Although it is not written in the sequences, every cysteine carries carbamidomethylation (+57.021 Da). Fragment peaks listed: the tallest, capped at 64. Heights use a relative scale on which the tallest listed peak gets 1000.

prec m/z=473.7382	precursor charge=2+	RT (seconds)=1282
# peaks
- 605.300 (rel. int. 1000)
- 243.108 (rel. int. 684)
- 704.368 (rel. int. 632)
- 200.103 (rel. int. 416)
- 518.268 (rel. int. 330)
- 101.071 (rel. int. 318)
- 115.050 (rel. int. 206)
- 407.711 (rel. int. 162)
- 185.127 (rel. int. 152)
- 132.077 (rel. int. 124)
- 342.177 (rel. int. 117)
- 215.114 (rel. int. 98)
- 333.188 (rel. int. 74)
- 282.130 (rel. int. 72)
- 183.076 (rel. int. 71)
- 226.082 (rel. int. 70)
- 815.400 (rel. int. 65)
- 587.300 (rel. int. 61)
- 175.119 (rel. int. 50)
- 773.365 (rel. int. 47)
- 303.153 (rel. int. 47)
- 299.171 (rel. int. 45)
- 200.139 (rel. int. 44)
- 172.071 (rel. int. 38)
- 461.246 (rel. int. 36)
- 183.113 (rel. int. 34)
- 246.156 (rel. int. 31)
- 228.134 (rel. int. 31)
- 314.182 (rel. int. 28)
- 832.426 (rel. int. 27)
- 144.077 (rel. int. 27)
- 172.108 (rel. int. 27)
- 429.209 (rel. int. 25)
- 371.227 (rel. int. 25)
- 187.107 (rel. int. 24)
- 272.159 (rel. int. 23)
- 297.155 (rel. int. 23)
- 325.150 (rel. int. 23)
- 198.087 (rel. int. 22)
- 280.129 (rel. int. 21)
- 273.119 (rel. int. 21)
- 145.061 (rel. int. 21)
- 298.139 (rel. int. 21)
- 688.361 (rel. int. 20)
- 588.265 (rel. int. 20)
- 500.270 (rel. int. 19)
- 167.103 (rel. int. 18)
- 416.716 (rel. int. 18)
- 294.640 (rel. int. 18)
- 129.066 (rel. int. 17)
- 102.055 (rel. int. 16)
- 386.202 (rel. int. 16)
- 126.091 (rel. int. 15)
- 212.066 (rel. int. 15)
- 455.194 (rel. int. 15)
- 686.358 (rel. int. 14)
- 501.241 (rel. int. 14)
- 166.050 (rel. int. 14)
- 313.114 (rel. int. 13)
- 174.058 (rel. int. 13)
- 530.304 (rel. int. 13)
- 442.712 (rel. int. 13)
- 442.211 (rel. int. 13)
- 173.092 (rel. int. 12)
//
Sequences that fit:
- [Carbamyl]-AQVSGQSAR, almost certain
PTMs: carbamylation on the N-terminus
Chemical formula: C36H63N15O15
Calculated mass: 945.4628 Da
Bonds covered: 8 of 8
Order not shown by the fragments: none
What each peak is: {"101.071": "immonium Q", "115.050": "b1", "145.061": "int. SG", "175.119": "y1", "187.107": "int. VS", "200.139": "int. QV-CO", "215.114": "a2", "226.082": "b2-NH3", "228.134": "int. QV", "243.108": "b2", "246.156": "y2", "273.119": "int. SGQ", "294.640": "y6-NH3²⁺", "303.153": "y6²⁺", "314.182": "a3", "325.150": "b3-NH3", "333.188": "y3", "342.177": "b3", "407.711": "y8-H2O²⁺", "416.716": "y8²⁺", "429.209": "b4", "461.246": "y4", "501.241": "y5-NH3", "518.268": "y5", "605.300": "y6", "686.358": "y7-H2O", "704.368": "y7", "815.400": "y8-NH3", "832.426": "y8"}

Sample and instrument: The sample originates from Homo sapiens. Conditions of this sample: material: cells; strain: 143B.TK- and its rho0 derivative (mixed); method: SILAC labelling, Q Exactive; silac mix: rho0 cells versus parental 143B.TK- cells. The peptides come from proteins digested with trypsin. The method of fragmentation was HCD.